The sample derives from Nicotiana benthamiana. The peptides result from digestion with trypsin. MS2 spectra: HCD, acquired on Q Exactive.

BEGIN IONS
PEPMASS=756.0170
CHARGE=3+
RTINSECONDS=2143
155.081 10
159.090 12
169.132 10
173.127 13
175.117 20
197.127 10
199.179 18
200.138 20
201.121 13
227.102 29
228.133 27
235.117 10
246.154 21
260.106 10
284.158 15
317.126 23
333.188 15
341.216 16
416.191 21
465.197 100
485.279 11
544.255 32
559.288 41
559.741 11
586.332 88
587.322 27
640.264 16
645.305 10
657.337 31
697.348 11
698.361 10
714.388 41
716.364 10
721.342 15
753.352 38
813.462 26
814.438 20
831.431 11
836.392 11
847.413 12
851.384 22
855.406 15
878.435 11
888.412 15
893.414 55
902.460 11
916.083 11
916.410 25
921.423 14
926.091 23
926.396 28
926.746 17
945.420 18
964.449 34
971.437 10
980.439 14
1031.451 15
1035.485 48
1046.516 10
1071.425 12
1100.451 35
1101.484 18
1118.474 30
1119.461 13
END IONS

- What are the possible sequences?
  SHATQDLYDSIAAGNYPEWK - firm

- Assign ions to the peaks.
  333.188 (y2), 559.288 (y4), 836.392 (y6), 893.414 (y7), 964.449 (y8), 1035.485 (y9), 640.264 (b6), 753.352 (b7), 916.410 (b8), 1031.451 (b9), 1118.474 (b10), 559.741 (b10 2+), 1100.451 (b10-H2O), 159.090 (immonium W)

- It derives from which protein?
  Catalase (LOC104241039, A0A1U7Y628, Nicotiana sylvestris), residues 249 to 268 (shared; other genes: 4).

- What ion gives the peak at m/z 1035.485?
  The m/z 1035.485 peak is y9, meaning the last 9 residues (AAGNYPEWK), charge 1+.